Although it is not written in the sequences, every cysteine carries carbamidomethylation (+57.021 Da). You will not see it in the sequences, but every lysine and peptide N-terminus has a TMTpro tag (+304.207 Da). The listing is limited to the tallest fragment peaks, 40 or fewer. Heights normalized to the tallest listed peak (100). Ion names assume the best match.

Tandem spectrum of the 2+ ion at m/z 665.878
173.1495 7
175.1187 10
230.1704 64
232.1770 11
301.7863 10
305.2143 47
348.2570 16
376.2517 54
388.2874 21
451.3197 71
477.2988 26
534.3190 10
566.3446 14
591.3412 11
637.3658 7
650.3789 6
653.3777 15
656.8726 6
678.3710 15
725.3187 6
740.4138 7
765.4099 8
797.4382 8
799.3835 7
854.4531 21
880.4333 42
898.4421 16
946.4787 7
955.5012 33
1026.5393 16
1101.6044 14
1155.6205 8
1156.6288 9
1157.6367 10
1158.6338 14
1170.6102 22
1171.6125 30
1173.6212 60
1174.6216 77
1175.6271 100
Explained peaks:
mz,ion
451.3197,y1 +K
566.3446,y2 +D
653.3777,y3 +S
740.4138,y4 +S
797.4382,y5 +G
854.4531,y6 +G
955.5012,y7 +T
376.2517,b1 +A
477.2988,b2 +T
534.3190,b3 +G
591.3412,b4 +G
678.3710,b5 +S
765.4099,b6 +S
880.4333,b7 +D
348.2570,a1
650.3789,a5
656.8726,precursor-H2O²⁺
305.2143,whole tag
Putative peptide: ATGGSSDK
Conf.: 99%
Modified residues: only the fixed ones
Molecular formula: C43[13C]14H97N11[15N]4O20
Theoretical neutral mass: 1329.7385 Da
Share of listed intensity explained: 44%
Bonds covered: 7 of 7
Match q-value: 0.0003
Observed mass: 1329.741 Da

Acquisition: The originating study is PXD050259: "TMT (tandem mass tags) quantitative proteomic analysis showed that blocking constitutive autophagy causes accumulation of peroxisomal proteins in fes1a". Source organism: Arabidopsis thaliana. Experimental condition: material: seedlings; medium: MS solid medium. The enzyme used for digestion was trypsin. Acquisition details: instrument Q Exactive HF, fragmentation HCD.